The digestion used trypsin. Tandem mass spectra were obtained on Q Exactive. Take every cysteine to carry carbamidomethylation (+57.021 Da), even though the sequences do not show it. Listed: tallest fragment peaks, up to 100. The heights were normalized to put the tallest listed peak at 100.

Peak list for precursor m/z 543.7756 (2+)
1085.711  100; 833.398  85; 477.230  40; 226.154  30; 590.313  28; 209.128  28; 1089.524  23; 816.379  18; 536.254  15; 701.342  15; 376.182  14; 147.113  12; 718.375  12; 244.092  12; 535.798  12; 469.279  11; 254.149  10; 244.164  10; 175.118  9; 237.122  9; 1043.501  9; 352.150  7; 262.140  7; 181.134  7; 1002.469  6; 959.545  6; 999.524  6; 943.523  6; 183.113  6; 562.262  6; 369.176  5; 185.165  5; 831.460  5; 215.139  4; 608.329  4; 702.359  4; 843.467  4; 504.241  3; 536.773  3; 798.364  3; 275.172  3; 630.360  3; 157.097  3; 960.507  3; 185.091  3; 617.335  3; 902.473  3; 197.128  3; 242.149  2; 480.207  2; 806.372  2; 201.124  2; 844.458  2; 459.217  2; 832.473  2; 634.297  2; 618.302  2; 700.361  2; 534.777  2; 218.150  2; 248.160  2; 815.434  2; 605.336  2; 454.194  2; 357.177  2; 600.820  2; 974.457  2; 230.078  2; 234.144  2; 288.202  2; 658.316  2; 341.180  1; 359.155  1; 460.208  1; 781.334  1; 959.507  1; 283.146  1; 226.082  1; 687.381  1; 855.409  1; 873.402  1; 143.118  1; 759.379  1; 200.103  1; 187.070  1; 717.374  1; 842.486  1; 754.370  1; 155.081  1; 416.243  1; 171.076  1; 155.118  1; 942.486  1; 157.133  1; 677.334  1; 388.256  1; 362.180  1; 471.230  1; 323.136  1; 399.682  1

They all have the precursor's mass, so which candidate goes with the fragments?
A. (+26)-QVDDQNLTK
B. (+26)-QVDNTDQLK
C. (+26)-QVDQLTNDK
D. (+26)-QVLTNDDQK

Option C: (+26)-QVDQLTNDK. Matched b and y ions: 7 for A, 7 for B, 10 for C and 5 for D.

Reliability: very likely
Annotated peaks:
y1 147.113
y2 262.140
y3 376.182
y4 477.230
y5 590.313
y6 718.375
y7 833.398
b1 155.081
b2 254.149
b3 369.176
y3-NH3 359.155
y4-H2O 459.217
y4-NH3 460.208
y6-H2O 700.361
y6-NH3 701.342
y7-NH3 816.379
b2-NH3 237.122
b3-NH3 352.150
b4-NH3 480.207
a2 226.154
a3 341.180
int(LT-H2O) 197.128
int(LT) 215.139
int(ND) 230.078
int(QL) 242.149
int(DQ) 244.092
int(DQL) 357.177